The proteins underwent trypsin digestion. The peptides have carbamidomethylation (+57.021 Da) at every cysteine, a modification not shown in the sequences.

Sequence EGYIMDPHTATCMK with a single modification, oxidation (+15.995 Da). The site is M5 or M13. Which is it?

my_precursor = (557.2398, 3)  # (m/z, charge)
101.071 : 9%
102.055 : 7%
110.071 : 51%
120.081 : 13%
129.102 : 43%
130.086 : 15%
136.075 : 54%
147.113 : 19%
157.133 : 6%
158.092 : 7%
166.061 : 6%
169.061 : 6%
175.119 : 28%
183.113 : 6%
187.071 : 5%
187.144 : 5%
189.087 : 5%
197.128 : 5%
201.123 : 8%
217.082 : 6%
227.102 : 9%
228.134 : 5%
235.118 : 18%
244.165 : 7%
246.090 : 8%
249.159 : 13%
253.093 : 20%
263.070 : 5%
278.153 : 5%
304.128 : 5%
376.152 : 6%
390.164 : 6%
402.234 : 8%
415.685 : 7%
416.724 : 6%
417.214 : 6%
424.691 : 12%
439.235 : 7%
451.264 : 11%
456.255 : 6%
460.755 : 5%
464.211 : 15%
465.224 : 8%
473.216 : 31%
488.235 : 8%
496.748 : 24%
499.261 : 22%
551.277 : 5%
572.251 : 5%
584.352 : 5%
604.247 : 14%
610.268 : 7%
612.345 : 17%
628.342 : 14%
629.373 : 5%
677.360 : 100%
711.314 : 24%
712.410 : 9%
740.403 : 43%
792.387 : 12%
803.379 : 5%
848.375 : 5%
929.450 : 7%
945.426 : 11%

Modified at M5: EGYIM[Oxidation]DPHTATCMK. M5 fits y7 2+ at 424.691, y8 2+ at 473.216 and y6 at 711.314; the alternative, M13, fails to.

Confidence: 0.99
Marked peaks: 147.113 is y1, 278.153 is y2, 610.268 is y5, 711.314 is y6, 848.375 is y7, 424.691 is y7 2+, 945.426 is y8, 473.216 is y8 2+, 604.247 is y10 2+, 187.071 is b2, 129.102 is y1-H2O, 130.086 is y1-NH3, 415.685 is y7-H2O 2+, 464.211 is y8-H2O 2+, 572.251 is y10-CH4SO 2+, 169.061 is b2-H2O, 102.055 is a1, 376.152 is internal-IM[Oxidation]D, 110.071 is H immonium, 136.075 is Y immonium